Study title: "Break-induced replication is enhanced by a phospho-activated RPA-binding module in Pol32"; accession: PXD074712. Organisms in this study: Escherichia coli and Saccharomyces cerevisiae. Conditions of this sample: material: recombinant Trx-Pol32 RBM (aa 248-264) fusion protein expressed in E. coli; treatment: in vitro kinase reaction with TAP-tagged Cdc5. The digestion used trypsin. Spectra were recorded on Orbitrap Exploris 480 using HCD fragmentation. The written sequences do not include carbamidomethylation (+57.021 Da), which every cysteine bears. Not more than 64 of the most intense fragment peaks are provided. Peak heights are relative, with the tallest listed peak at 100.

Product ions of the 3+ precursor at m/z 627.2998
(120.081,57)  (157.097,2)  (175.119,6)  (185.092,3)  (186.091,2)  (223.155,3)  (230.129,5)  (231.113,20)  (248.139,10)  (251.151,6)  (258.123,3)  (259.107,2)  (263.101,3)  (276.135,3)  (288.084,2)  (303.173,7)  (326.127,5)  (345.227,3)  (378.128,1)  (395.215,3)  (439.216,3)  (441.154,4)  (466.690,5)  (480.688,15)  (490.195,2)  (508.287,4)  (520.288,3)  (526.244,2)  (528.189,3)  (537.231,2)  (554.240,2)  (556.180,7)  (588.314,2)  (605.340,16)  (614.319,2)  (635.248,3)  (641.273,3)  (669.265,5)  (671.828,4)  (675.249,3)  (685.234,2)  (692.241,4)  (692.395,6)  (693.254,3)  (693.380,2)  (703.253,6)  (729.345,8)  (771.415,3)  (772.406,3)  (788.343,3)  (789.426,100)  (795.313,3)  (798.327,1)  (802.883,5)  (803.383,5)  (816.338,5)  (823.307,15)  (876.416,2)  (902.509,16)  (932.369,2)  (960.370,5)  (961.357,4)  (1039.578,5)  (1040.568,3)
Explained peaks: 789.426 = y(7)+, 120.081 = immonium F, 605.340 = y(5)+, 902.509 = y(8)+, 823.307 = b(7)-H2O+, 480.688 = b(8)-H2O++, 248.139 = a(2)+, 729.345 = y(13)++, 303.173 = y(5)++, 175.119 = y(1)+, 251.151 = int. HL, 326.127 = int. GMH, 803.383 = y(14)++ isotope, 1039.578 = y(9)+, 960.370 = b(8)-H2O+, 802.883 = y(14)++, 961.357 = b(8)-NH3+, 671.828 = y(12)++, 441.154 = int. DGMH, 508.287 = y(4)+, 223.155 = int. HL-CO, 263.101 = int. FD, 395.215 = y(7)++, 345.227 = y(3)+, 635.248 = b(5)-H2O+, 439.216 = int. GMHL, 771.415 = y(7)-H2O+, 693.254 = b(6)-NH3+, 185.092 = int. PS, 258.123 = b(2)-H2O+, 276.135 = b(2)+, 520.288 = y(9)++, 772.406 = y(7)-NH3+, 588.314 = y(5)-NH3+, 259.107 = b(2)-NH3+, 614.319 = y(11)++, 157.097 = int. PS-CO, 876.416 = y(15)++, 288.084 = int. DDG, 537.231 = b(9)-H2O++, 378.128 = int. FDD
Proposed peptide: QFFDDGMHLPSPYGIR (high, 99%)
Modified residues: none; Molecular formula: C86H122N22O24S; Calculated monoisotopic mass: 1878.8723 Da; Share of listed intensity explained: 79%; Bond coverage: 12 of 15; Neutral mass: 1878.878 Da; Order taken from the database: G6-M7, P10-S11, G14-I15